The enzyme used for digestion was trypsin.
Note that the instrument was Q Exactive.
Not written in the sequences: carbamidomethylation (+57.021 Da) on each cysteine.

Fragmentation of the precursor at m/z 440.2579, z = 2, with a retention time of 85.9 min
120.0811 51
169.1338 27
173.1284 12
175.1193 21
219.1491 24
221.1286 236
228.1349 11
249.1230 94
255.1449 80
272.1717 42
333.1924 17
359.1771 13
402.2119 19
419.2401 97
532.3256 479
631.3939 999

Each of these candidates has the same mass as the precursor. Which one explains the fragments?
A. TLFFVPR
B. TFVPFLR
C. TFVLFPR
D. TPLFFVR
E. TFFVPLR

Option C, TFVLFPR. Count of matched b and y ions: 3 for A, 4 for B, 6 for C, 1 for D and 3 for E.

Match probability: 99%
Matched peaks: 631.3939: y5, 532.3256: y4, 221.1286: a2, 419.2401: y3, 249.1230: b2, 255.1449: y2-NH3, 120.0811: immonium F, 272.1717: y2, 175.1193: y1, 402.2119: y3-NH3